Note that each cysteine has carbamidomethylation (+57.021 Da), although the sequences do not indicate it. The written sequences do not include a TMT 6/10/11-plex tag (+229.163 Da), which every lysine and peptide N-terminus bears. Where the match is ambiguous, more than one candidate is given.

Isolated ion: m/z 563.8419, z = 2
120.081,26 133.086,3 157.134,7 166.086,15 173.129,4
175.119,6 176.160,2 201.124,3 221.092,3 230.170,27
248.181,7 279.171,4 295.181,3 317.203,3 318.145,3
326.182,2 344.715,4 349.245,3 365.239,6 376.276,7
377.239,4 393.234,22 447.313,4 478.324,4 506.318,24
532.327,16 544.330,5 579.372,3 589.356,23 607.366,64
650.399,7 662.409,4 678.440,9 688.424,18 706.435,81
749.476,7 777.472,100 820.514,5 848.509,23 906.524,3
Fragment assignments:
166.086 y1 +F
279.171 y2 +I
393.234 b1 +Y
506.318 b2 +L
607.366 b3 +T
706.435 b4 +V
777.472 b5 +A
848.509 b6 +A
589.356 b3-H2O
688.424 b4-H2O
365.239 a1
478.324 a2
579.372 a3
678.440 a4
749.476 a5
820.514 a6
173.129 int. TV-CO
201.124 int. TV
120.081 immonium F
230.170 intact tag
Proposed sequence: YLTVAAIF (prob. 99%)
Molecular formula: C53[13C]4H88N9[15N]O13
Precursor mass error: +4.9 ppm
Share of listed intensity explained: 83%
Cleavages seen: 7 of 7
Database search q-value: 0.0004
Specificity: one end was not made by the enzyme
Order not shown by the fragments: none

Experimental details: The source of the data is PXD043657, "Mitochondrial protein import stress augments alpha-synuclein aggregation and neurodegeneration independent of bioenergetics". The sample was obtained from Mus musculus. Recorded for this sample: material: spinal cord, Triton X-100 insoluble fraction; extract: 0.5% Triton X-100 insoluble fraction. Proteolysis was carried out with trypsin. Acquisition instrument: Orbitrap Fusion Lumos.